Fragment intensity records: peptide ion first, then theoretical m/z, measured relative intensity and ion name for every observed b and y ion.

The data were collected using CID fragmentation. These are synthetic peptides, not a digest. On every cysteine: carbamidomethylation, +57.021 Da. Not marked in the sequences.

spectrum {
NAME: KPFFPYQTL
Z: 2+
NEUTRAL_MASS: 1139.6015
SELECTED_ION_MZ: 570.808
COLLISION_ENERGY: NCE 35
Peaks
226.155	0.10 [b2]
233.150	0.47 [y2]
309.176	0.01 [b5++]
361.208	0.05 [y3]
373.223	0.11 [b3]
390.708	0.02 [b6++]
454.737	0.16 [b7++]
505.261	0.78 [b8++]
520.292	0.93 [b4]
524.271	0.03 [y4]
617.345	0.04 [b5]
621.324	0.72 [y5]
768.393	0.12 [y6]
780.408	0.22 [b6]
908.466	1.00 [b7]
915.461	0.09 [y7]
1009.514	0.19 [b8]
1012.514	0.01 [y8]
}

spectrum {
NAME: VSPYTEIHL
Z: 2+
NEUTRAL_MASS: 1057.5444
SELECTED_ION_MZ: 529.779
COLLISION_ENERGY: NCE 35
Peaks
187.108	0.02 [b2]
256.147	0.01 [y4++]
269.161	0.01 [y2]
284.160	0.01 [b3]
306.671	0.01 [y5++]
382.245	0.01 [y3]
388.203	0.01 [y6++]
436.729	1.00 [y7++]
447.224	0.01 [b4]
464.232	0.02 [b8++]
480.245	0.03 [y8++]
511.287	0.01 [y4]
548.271	0.01 [b5]
612.335	0.02 [y5]
677.314	0.01 [b6]
775.398	0.01 [y6]
790.398	0.01 [b7]
872.451	0.09 [y7]
927.457	0.01 [b8]
959.483	0.01 [y8]
}

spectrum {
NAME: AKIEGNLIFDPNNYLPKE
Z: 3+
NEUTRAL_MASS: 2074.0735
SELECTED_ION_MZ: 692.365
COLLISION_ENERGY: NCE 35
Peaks
200.139	0.01 [b2]
276.155	0.04 [y2]
307.169	0.01 [b6++]
313.223	0.01 [b3]
325.181	0.01 [y5++]
363.711	0.01 [b7++]
373.208	0.48 [y3]
382.203	0.01 [y6++]
420.253	0.04 [b8++]
439.224	0.01 [y7++]
442.266	0.02 [b4]
486.292	0.14 [y4]
487.751	0.30 [y8++]
493.787	0.01 [b9++]
499.287	0.01 [b5]
545.264	0.06 [y9++]
551.301	0.06 [b10++]
599.827	0.02 [b11++]
613.330	0.01 [b6]
618.798	0.18 [y10++]
649.356	0.06 [y5]
656.848	0.02 [b12++]
675.340	0.02 [y11++]
713.870	0.02 [b13++]
726.414	0.12 [b7]
731.882	0.01 [y12++]
763.398	0.02 [y6]
795.402	0.24 [b14++]
817.415	0.01 [y14++]
839.499	0.19 [b8]
851.944	1.00 [b15++]
877.441	0.02 [y7]
881.936	0.01 [y15++]
900.470	0.06 [b16++]
938.478	0.01 [y16++]
964.517	0.04 [b17++]
974.494	0.15 [y8]
986.567	0.06 [b9]
1002.525	0.01 [y17++]
1089.521	0.07 [y9]
1101.594	0.13 [b10]
1198.647	0.01 [b11]
1236.589	0.08 [y10]
1312.690	0.01 [b12]
1349.674	0.01 [y11]
1426.733	0.01 [b13]
1462.758	0.01 [y12]
1576.801	0.01 [y13]
1702.880	0.01 [b15]
}

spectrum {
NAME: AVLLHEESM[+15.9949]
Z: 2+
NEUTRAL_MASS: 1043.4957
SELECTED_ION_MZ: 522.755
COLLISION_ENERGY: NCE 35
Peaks
166.053	0.14 [y1]
171.113	0.19 [b2]
253.085	0.45 [y2]
284.197	0.17 [b3]
382.128	0.02 [y3]
397.281	0.07 [b4]
437.702	0.67 [y7++]
440.232	0.02 [b8++]
487.237	0.04 [y8++]
511.170	0.05 [y4]
534.340	0.08 [b5]
648.229	0.22 [y5]
663.382	0.06 [b6]
761.313	0.38 [y6]
792.425	0.94 [b7]
874.398	1.00 [y7]
879.457	0.53 [b8]
973.466	0.01 [y8]
}

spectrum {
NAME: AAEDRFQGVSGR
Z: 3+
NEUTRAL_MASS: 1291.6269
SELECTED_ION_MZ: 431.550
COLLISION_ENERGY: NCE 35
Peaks
143.081	0.06 [b2]
160.090	0.01 [y3++]
175.119	0.01 [y1]
209.624	0.01 [y4++]
232.140	0.01 [y2]
238.135	0.01 [y5++]
272.124	0.02 [b3]
272.130	0.02 [b5++]
302.164	0.01 [y6++]
319.172	0.07 [y3]
345.664	0.01 [b6++]
375.698	0.01 [y7++]
387.151	0.01 [b4]
409.693	0.11 [b7++]
418.241	0.02 [y4]
438.204	0.01 [b8++]
453.749	0.02 [y8++]
475.262	0.12 [y5]
487.738	0.04 [b9++]
511.262	0.18 [y9++]
531.254	0.01 [b10++]
543.252	0.01 [b5]
559.765	0.01 [b11++]
575.784	1.00 [y10++]
603.321	0.01 [y6]
611.302	0.05 [y11++]
690.321	0.01 [b6]
750.389	0.01 [y7]
818.379	0.01 [b7]
875.401	0.01 [b8]
906.490	0.01 [y8]
974.469	0.01 [b9]
1061.501	0.01 [b10]
}

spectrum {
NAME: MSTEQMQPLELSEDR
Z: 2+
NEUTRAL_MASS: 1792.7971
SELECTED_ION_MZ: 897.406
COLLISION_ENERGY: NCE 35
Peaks
290.146	0.02 [y2]
320.127	0.01 [b3]
419.188	0.02 [y3]
431.219	0.02 [y7++]
449.170	0.02 [b4]
506.221	0.14 [y4]
577.229	0.05 [b5]
609.295	0.01 [y10++]
619.305	0.18 [y5]
673.324	0.04 [y11++]
708.269	0.10 [b6]
737.846	0.01 [y12++]
748.347	0.10 [y6]
788.370	0.05 [y13++]
831.886	0.01 [y14++]
836.328	0.27 [b7]
861.431	0.03 [y7]
933.380	0.01 [b8]
958.484	1.00 [y8]
1046.464	0.05 [b9]
1086.543	0.32 [y9]
1175.507	0.10 [b10]
1217.583	0.17 [y10]
1288.591	0.09 [b11]
1345.642	0.08 [y11]
1375.623	0.02 [b12]
1474.684	0.01 [y12]
1504.666	0.01 [b13]
1575.732	0.01 [y13]
1619.693	0.02 [b14]
1662.764	0.01 [y14]
}

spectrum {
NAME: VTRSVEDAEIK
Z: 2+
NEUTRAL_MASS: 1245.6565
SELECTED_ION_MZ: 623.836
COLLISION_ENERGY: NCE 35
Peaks
201.123	0.01 [b2]
260.197	0.29 [y2]
272.166	0.01 [b5++]
288.155	0.01 [y5++]
357.224	0.03 [b3]
389.239	0.02 [y3]
394.201	0.01 [b7++]
429.719	0.03 [b8++]
444.257	0.01 [b4]
445.727	0.01 [y8++]
460.277	0.45 [y4]
494.241	0.04 [b9++]
523.777	0.16 [y9++]
543.325	0.03 [b5]
550.783	0.02 [b10++]
574.301	0.02 [y10++]
575.304	0.08 [y5]
672.367	0.10 [b6]
704.346	0.02 [y6]
787.394	0.68 [b7]
803.415	0.01 [y7]
858.432	0.10 [b8]
890.447	0.06 [y8]
987.474	1.00 [b9]
1046.548	0.01 [y9]
1100.558	0.35 [b10]
1147.595	0.01 [y10]
}

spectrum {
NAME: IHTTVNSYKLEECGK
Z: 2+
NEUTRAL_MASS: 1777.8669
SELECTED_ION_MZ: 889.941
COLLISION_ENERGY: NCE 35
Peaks
251.150	0.12 [b2]
352.198	0.14 [b3]
364.165	0.22 [y3]
377.198	0.01 [b7++]
432.218	0.01 [y7++]
453.246	0.05 [b4]
493.208	0.22 [y4]
552.314	0.16 [b5]
557.266	0.02 [y9++]
579.319	0.01 [b10++]
614.287	0.04 [y10++]
622.250	0.25 [y5]
643.841	0.01 [b11++]
663.822	0.09 [y11++]
666.357	0.15 [b6]
708.362	0.04 [b12++]
714.345	0.06 [y12++]
735.334	0.46 [y6]
753.389	0.09 [b7]
764.869	0.72 [y13++]
788.377	0.09 [b13++]
816.888	0.19 [b14++]
833.399	0.74 [y14++]
863.429	0.47 [y7]
916.452	0.16 [b8]
1026.492	0.25 [y8]
1044.547	0.16 [b9]
1113.525	0.35 [y9]
1157.631	0.13 [b10]
1227.567	1.00 [y10]
1286.674	0.30 [b11]
1326.636	0.30 [y11]
1415.717	0.26 [b12]
1427.683	0.60 [y12]
1528.731	0.87 [y13]
1575.747	0.04 [b13]
1632.769	0.03 [b14]
1665.790	0.01 [y14]
}

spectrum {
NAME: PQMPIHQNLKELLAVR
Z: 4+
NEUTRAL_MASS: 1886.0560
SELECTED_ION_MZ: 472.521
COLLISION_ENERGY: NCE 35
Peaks
173.116	0.01 [y3++]
175.119	0.10 [y1]
226.119	0.33 [b2]
229.658	0.06 [y4++]
274.187	0.23 [y2]
286.200	0.05 [y5++]
345.224	0.95 [y3]
350.721	0.02 [y6++]
352.681	0.21 [b6++]
357.159	0.16 [b3]
395.243	0.02 [y10+++]
396.550	0.01 [b10+++]
414.769	0.06 [y7++]
416.710	0.12 [b7++]
439.564	0.32 [b11+++]
440.930	0.29 [y11+++]
454.212	0.15 [b4]
458.309	0.77 [y4]
473.732	0.01 [b8++]
477.259	0.03 [b12+++]
510.975	0.45 [y13+++]
514.954	0.29 [b13+++]
528.332	0.13 [y9++]
530.274	0.31 [b9++]
554.656	1.00 [y14+++]
567.296	0.21 [b5]
571.393	0.43 [y5]
571.655	0.43 [b15+++]
592.362	0.65 [y10++]
594.321	0.35 [b10++]
597.342	0.15 [y15+++]
658.843	0.16 [b11++]
660.891	0.26 [y11++]
700.435	0.31 [y6]
704.355	0.07 [b6]
715.385	0.09 [b12++]
717.433	0.05 [y12++]
765.959	0.34 [y13++]
807.445	0.03 [b14++]
828.530	0.03 [y7]
831.480	0.03 [y14++]
832.413	0.04 [b7]
941.614	0.01 [y8]
946.456	0.03 [b8]
1055.657	0.01 [y9]
1059.540	0.05 [b9]
1183.716	0.01 [y10]
1187.635	0.01 [b10]
}

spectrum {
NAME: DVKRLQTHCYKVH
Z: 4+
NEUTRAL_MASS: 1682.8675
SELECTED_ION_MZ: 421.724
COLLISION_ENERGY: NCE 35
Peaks
128.076	0.01 [y2++]
128.418	0.01 [y3+++]
156.077	0.06 [y1]
167.104	0.01 [b4+++]
172.102	0.01 [b3++]
215.103	0.02 [b2]
236.116	0.01 [y5+++]
247.485	0.01 [b6+++]
250.153	0.01 [b4++]
255.145	0.02 [y2]
273.655	0.01 [y4++]
281.168	0.01 [b7+++]
315.485	0.01 [y7+++]
326.854	0.02 [b8+++]
343.198	0.01 [b3]
353.671	0.25 [y5++]
358.171	0.01 [y8+++]
370.724	0.02 [b6++]
380.198	0.01 [b9+++]
383.240	0.07 [y3]
395.866	0.05 [y9+++]
422.200	0.01 [y6++]
447.900	0.09 [y10+++]
472.724	0.04 [y7++]
477.250	0.03 [b11+++]
489.778	0.17 [b8++]
490.598	1.00 [y11+++]
499.299	0.01 [b4]
510.273	0.10 [b12+++]
523.621	0.04 [y12+++]
536.753	0.01 [y8++]
546.303	0.05 [y4]
569.793	0.02 [b9++]
593.295	0.03 [y9++]
612.383	0.01 [b5]
651.325	0.02 [b10++]
671.346	0.01 [y10++]
706.334	0.03 [y5]
715.372	0.01 [b11++]
735.393	0.01 [y11++]
740.441	0.01 [b6]
841.489	0.01 [b7]
843.393	0.01 [y6]
944.441	0.01 [y7]
978.548	0.01 [b8]
}

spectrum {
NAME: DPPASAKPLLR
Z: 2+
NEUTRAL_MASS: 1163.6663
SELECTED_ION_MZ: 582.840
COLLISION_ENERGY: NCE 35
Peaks
175.119	0.01 [y1]
213.087	0.01 [b2]
288.203	0.01 [y2]
310.140	0.01 [b3]
313.721	0.01 [y5++]
334.174	0.01 [b7++]
349.240	0.01 [y6++]
381.177	0.01 [b4]
382.701	0.01 [b8++]
392.756	0.01 [y7++]
401.287	0.01 [y3]
428.274	0.01 [y8++]
468.209	0.01 [b5]
476.801	0.05 [y9++]
495.785	0.01 [b10++]
498.340	0.01 [y4]
525.327	1.00 [y10++]
539.246	0.01 [b6]
626.435	0.01 [y5]
667.341	0.01 [b7]
697.472	0.01 [y6]
764.394	0.01 [b8]
784.504	0.01 [y7]
855.541	0.01 [y8]
877.478	0.01 [b9]
952.594	0.01 [y9]
990.562	0.01 [b10]
1049.647	0.01 [y10]
}

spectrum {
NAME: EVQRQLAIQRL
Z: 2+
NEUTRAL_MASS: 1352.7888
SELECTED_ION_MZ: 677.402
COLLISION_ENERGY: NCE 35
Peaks
229.118	0.01 [b2]
288.203	0.05 [y2]
300.695	0.01 [y5++]
377.714	0.01 [b6++]
413.233	0.01 [b7++]
416.262	0.18 [y3]
469.775	0.03 [b8++]
499.317	0.10 [y8++]
513.278	0.11 [b4]
529.346	0.21 [y4]
533.804	0.01 [b9++]
563.346	0.06 [y9++]
600.383	0.26 [y5]
611.854	1.00 [b10++]
612.880	0.89 [y10++]
641.337	0.14 [b5]
713.467	0.17 [y6]
754.421	0.11 [b6]
825.458	0.16 [b7]
841.525	0.24 [y7]
938.542	0.21 [b8]
1066.600	0.14 [b9]
}

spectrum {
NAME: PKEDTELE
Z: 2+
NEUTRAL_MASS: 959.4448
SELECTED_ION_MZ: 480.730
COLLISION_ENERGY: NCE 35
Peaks
148.060	0.25 [y1]
226.155	0.07 [b2]
235.616	0.01 [b4++]
261.145	0.36 [y2]
286.140	0.01 [b5++]
350.661	0.03 [b6++]
355.198	0.03 [b3]
390.187	0.03 [y3]
407.203	0.52 [b7++]
432.203	0.01 [y7++]
470.225	0.12 [b4]
491.235	0.03 [y4]
571.272	0.09 [b5]
606.262	0.01 [y5]
700.315	0.48 [b6]
735.304	0.05 [y6]
813.399	1.00 [b7]
863.399	0.05 [y7]
}

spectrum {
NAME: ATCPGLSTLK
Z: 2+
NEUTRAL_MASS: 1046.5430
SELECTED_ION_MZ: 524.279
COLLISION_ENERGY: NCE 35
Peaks
173.092	0.05 [b2]
260.197	0.01 [y2]
309.695	0.01 [y6++]
333.123	0.16 [b3]
358.221	0.01 [y7++]
361.245	0.03 [y3]
430.175	0.02 [b4]
438.236	0.93 [y8++]
448.277	0.10 [y4]
487.197	0.02 [b5]
488.760	0.06 [y9++]
561.361	0.01 [y5]
600.281	0.09 [b6]
618.382	0.03 [y6]
687.313	0.02 [b7]
715.435	1.00 [y7]
788.361	0.01 [b8]
875.466	0.30 [y8]
901.445	0.03 [b9]
976.513	0.01 [y9]
}